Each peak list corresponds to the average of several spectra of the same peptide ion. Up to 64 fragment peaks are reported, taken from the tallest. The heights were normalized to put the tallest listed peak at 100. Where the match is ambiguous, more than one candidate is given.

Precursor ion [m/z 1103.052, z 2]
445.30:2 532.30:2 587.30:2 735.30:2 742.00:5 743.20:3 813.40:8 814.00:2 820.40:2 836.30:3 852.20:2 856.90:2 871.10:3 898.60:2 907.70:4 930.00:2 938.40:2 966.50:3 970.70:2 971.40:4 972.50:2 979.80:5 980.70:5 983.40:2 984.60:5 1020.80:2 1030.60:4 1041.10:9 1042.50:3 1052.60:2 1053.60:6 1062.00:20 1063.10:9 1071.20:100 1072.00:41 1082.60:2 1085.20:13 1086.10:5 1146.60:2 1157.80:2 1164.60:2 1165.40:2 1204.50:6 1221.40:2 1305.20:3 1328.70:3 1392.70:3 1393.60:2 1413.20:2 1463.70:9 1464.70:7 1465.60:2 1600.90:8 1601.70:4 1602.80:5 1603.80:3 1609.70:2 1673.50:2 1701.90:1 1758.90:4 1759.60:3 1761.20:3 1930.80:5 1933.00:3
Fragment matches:
445.30  y5
532.30  y6 +S
813.40  y9 +PLA
984.60  y11 +GN
1463.70  y16
1600.90  y17 +H
1758.90  y19 +GT
1053.60  y22++ +M[Oxidation]TV
1164.60  b11
1221.40  b12 +G
1392.70  b14 +GN
1602.80  b16 +PL
1930.80  b20
966.50  y11-H2O
587.30  b6-H2O
983.40  b10-H2O
1165.40  b11 M+1
1393.60  b14 M+1
1464.70  y16 M+1
1603.80  b16 M+1
Matches:
1) VM[Oxidation]TVGTHGTTYGGNPLASAVAGK: 99%
PTMs: oxidation on M2; Chemical formula: C94H153N27O32S; Intensity explained: 21%; Cleavages seen: 11 of 22; Source protein: Succinylornithine transaminase (astC, P77581)

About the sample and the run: Species sampled: Escherichia coli. Fragmented using CID. Expect fragment mass errors of up to 0.5 m/z.